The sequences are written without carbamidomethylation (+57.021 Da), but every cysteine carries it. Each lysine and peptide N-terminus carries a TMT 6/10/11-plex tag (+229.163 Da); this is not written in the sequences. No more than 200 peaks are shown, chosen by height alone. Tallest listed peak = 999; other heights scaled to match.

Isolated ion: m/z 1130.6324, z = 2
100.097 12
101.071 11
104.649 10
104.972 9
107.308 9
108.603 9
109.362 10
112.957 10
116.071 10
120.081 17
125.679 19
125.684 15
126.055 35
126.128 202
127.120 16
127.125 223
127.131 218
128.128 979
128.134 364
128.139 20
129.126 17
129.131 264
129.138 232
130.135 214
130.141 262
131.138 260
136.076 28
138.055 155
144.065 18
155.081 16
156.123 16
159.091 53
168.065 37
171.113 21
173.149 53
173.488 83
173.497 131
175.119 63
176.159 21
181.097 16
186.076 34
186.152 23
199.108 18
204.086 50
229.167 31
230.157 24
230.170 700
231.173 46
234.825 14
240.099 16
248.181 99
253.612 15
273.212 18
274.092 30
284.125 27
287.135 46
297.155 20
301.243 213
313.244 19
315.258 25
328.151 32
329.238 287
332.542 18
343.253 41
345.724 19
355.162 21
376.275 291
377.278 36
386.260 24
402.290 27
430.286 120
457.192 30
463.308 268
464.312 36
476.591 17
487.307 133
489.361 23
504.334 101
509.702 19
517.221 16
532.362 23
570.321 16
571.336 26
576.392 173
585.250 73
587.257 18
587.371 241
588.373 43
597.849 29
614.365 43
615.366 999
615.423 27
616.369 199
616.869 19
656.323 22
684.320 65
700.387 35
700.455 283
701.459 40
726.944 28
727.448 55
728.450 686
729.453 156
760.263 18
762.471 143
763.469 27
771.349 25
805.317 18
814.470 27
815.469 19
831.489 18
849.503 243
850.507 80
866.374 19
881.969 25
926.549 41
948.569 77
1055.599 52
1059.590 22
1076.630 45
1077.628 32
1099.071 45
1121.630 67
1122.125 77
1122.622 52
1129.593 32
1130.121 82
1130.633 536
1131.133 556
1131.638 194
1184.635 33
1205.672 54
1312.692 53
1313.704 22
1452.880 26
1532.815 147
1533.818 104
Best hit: VTGQIPTEEQVSWLSK
How sure: 99%
Close rivals: -
Calculated mass: 2259.2516 Da; Matched intensity: 83%; Bond coverage: 14 of 15; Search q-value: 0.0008; Observed mass: 2259.250 Da; Termini: one end was not made by the enzyme
Annotation: 615.37 b4+ | 128.13 reporter | 230.17 whole tag | 728.45 b5+ | 1131.13 parent++ isotope | 1130.63 parent++ | 128.13 reporter | 376.28 y1+ | 329.24 b1+ | 700.46 a5+ | 463.31 y2+ | 129.13 reporter | 130.14 reporter | 131.14 reporter | 849.50 y5+ | 587.37 a4+ | 129.14 reporter | 127.13 reporter | 127.13 reporter | 130.14 reporter | 301.24 a1+ | 126.13 reporter | 616.37 b4+ isotope | 1131.64 parent++ 2nd isotope | 576.39 y3+ | 729.45 b5+ isotope | 1532.82 y11+ | 762.47 y4+ | 487.31 b3+ | 430.29 b2+ | 1533.82 y11+ isotope | 850.51 y5+ isotope | 948.57 y6+ | 1122.13 parent-H2O++ isotope | 585.25 internal PTEEQ | 1121.63 parent-H2O++ | 684.32 internal PTEEQV | 1205.67 y8+ | 159.09 immonium W | 1312.69 b10+ | 1055.60 b8+ | 1122.62 parent-H2O++ 2nd isotope | 231.17 whole tag isotope | 287.14 internal TGQ | 1076.63 y7+ | 588.37 a4+ isotope | 926.55 b7+ | 701.46 a5+ isotope | 464.31 y2+ isotope | 377.28 y1+ isotope | 1184.64 b9+ | 328.15 internal PTE | 1077.63 y7+ isotope | 457.19 internal PTEE | 763.47 y4+ isotope | 402.29 a2+ | 1313.70 b10+ isotope | 171.11 internal PT-CO | 128.14 reporter | 831.49 y5-H2O+ | 199.11 internal PT | 129.13 reporter | 181.10 internal PT-H2O | 127.12 reporter | 101.07 immonium Q

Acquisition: In terms of species, the sample is from Sus scrofa domesticus. Recorded for this sample: strain: Large White; material: myocardial tissue. Proteins were digested with trypsin. Instrument = Orbitrap Fusion; fragmentation = HCD.